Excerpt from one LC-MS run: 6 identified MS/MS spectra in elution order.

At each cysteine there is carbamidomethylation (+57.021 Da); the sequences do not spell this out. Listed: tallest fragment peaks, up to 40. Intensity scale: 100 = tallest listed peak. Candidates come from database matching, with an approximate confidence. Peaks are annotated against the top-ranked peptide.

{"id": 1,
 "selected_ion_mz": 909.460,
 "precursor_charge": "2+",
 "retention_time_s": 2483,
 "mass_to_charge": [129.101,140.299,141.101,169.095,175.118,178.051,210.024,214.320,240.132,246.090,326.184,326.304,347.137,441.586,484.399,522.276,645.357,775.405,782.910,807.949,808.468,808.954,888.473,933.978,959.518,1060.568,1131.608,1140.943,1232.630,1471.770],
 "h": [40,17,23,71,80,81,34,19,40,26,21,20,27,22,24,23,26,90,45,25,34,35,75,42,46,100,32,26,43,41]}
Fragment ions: [(1060.568, "y11"), (775.405, "y8"), (175.118, "y1"), (888.473, "y9"), (169.095, "PA internal"), (959.518, "y10"), (1232.630, "y13"), (1471.770, "y16"), (240.132, "PAA internal"), (1131.608, "y12"), (347.137, "b3"), (246.090, "b2"), (141.101, "PA-CO internal"), (522.276, "y11-NH3^2+")]
Candidate: MNTPAATATALTTGQAAAR
Estimated confidence: high

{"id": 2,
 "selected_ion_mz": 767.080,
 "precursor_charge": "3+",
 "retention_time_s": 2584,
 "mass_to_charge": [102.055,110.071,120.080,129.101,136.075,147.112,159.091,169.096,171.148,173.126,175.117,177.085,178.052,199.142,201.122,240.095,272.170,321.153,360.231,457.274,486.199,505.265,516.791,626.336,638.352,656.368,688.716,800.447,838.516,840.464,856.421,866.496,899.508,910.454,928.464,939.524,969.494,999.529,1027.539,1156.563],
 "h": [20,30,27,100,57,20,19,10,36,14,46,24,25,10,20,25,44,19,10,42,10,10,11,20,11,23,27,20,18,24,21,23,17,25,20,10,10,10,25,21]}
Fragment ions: [(129.101, "y1-H2O"), (136.075, "imm(Y)"), (171.148, "a2"), (110.071, "imm(H)"), (840.464, "y7"), (102.055, "imm(E)"), (626.336, "y5"), (147.112, "y1"), (939.524, "y8"), (199.142, "b2"), (505.265, "YLVE internal"), (360.231, "y3")]
Candidate: VVEQTGKNYLVEVTLHEGRK
Estimated confidence: high

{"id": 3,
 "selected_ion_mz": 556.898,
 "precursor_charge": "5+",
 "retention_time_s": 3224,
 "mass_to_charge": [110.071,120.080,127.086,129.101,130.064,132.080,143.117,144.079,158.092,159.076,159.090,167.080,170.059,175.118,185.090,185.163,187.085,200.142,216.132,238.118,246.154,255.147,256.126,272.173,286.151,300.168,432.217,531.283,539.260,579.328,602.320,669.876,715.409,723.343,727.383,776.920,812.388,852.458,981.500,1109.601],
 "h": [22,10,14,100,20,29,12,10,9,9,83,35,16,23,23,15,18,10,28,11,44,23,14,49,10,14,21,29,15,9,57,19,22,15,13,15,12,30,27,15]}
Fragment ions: [(159.090, "imm(W)"), (602.320, "y6"), (272.173, "WI-CO internal"), (246.154, "y2"), (167.080, "PS-H2O internal"), (852.458, "y8"), (531.283, "y5"), (216.132, "SK internal"), (981.500, "y9"), (175.118, "y1"), (185.090, "PS internal"), (715.409, "y7"), (110.071, "imm(H)"), (432.217, "y4"), (669.876, "y12^2+"), (776.920, "y14^2+"), (1109.601, "y10"), (256.126, "PSA internal"), (300.168, "WI internal"), (727.383, "y13^2+"), (812.388, "b8-H2O"), (238.118, "PSA-H2O internal"), (286.151, "VW internal"), (158.092, "y1-NH3"), (159.076, "SA internal")]
Candidate: EMSKVPSAVWIVDTKKEHIAVGEAR
Estimated confidence: very high

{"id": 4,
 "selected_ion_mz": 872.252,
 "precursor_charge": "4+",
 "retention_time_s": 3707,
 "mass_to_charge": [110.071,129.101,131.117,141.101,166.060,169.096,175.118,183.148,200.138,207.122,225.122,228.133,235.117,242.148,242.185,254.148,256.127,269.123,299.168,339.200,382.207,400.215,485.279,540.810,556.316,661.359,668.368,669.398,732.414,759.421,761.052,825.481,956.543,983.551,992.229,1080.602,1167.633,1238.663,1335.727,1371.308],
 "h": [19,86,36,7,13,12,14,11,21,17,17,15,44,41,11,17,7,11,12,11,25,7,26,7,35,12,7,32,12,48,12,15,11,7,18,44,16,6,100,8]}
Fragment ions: [(1335.727, "y15"), (1080.602, "y12"), (235.117, "PH internal"), (242.148, "b2"), (556.316, "y6"), (669.398, "y7"), (485.279, "y5"), (382.207, "b4-H2O"), (200.138, "KA internal"), (110.071, "imm(H)"), (207.122, "PH-CO internal"), (225.122, "b2-NH3"), (254.148, "GPV internal"), (1167.633, "y13"), (825.481, "y9"), (228.133, "AGV internal"), (175.118, "y1"), (732.414, "y16^2+"), (299.168, "b3"), (169.096, "PA internal"), (242.185, "LK internal"), (339.200, "PIQ internal"), (400.215, "b4"), (141.101, "PA-CO internal"), (256.127, "PAS internal"), (983.551, "y11"), (540.810, "y12^2+"), (668.368, "y15^2+"), (1238.663, "y14")]
Candidate: IQGTIPHPIQGEKAAGVVLLKPASPGTGVIAGGPVR
Estimated confidence: high

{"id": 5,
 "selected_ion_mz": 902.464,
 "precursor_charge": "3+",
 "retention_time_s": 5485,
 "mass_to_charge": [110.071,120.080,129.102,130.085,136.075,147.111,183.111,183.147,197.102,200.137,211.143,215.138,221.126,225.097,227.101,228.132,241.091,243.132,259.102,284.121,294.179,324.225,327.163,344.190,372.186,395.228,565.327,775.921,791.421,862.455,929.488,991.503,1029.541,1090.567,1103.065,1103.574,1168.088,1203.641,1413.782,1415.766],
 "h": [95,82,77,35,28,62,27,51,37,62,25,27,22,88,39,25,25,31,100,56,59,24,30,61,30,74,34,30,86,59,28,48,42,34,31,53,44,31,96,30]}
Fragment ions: [(259.102, "b3"), (1413.782, "y13"), (110.071, "imm(H)"), (225.097, "SH internal"), (791.421, "y7"), (120.080, "imm(F)"), (129.102, "y1-H2O"), (395.228, "y3"), (147.111, "y1"), (200.137, "NL-CO internal"), (344.190, "a4"), (294.179, "y2"), (862.455, "y8"), (284.121, "PEG internal"), (1103.574, "y20^2+ M+1"), (183.147, "PI-CO internal"), (991.503, "y9"), (1029.541, "y19^2+"), (227.101, "PE internal"), (197.102, "SH-CO internal"), (130.085, "y1-NH3"), (1090.567, "y10"), (565.327, "y5"), (1203.641, "y11"), (243.132, "LE internal"), (1103.065, "y20^2+"), (775.921, "y14^2+"), (372.186, "b4"), (929.488, "y17^2+"), (136.075, "imm(Y)"), (215.138, "IT internal"), (241.091, "b3-H2O"), (211.143, "PI internal"), (228.132, "NL internal"), (324.225, "PIL internal")]
Candidate: GSNLEFSLGYSHPILVEAPEGITFK
Estimated confidence: very high

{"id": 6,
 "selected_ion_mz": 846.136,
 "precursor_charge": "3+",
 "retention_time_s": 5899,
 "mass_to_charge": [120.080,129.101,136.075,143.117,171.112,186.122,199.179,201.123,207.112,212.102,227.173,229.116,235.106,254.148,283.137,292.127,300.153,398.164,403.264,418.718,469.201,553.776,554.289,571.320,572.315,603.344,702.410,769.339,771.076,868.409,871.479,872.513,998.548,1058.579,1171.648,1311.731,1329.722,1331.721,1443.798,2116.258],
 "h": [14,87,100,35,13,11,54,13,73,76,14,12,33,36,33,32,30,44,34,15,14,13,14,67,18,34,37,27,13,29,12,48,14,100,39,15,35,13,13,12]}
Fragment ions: [(1058.579, "y11"), (129.101, "y1-H2O"), (199.179, "a2"), (872.513, "y9"), (398.164, "PNAD internal"), (1171.648, "y12"), (702.410, "y7"), (1329.722, "y14"), (403.264, "y4"), (603.344, "y6"), (283.137, "PNA internal"), (300.153, "LGE internal"), (1311.731, "y14-H2O"), (469.201, "PNADA internal"), (227.173, "b2")]
Candidate: LLPNADATAAGVLGTLGEGLVAEAGKK
Estimated confidence: high

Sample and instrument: Sample species: Streptomyces coelicolor A3(2). The study tests whether the antibiotic-responsive transcription factor WblC (WhiB7) changes the protein composition of ribosomes during tetracycline stress in Streptomyces coelicolor. 70S ribosome fractions from untreated wild type, tetracycline-treated wild type and tetracycline-treated ΔwblC cells were compared by label-free quantitative proteomics. Conditions of this sample: strain: A3(2); material: 70S ribosome fraction; genotype: wblC deletion mutant; treatment: tetracycline; dose: 0.25 µg/ml; time: 2 h. For digestion, trypsin was used. Precursors were fragmented using HCD; instrument: Q Exactive.